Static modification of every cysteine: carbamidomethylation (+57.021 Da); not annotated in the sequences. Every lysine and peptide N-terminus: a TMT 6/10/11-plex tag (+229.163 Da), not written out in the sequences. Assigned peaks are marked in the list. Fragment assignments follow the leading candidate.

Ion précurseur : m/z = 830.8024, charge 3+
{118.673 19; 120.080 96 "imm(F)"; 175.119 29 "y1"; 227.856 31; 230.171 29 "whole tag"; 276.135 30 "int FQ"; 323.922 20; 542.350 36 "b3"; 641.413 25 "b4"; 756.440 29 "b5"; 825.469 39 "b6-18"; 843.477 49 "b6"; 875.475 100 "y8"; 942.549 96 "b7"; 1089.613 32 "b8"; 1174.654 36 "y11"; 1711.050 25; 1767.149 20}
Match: QALVDSVFQVSVLPGNVGYLR - 0.90
Modifications: only the fixed ones | Chemical formula: C111[13C]4H185N28[15N]O32 | Calculated mass: 2489.3845 Da | Source protein: Retinol-binding protein 3 (RBP3, P10745) | Observed mass: 2489.385 Da

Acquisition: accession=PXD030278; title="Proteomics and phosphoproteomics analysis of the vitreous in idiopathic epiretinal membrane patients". Sample origin: Homo sapiens. Sample details: material: vitreous humor. Protein cleavage by trypsin. Spectra were acquired by HCD fragmentation; the instrument was Orbitrap Exploris 480.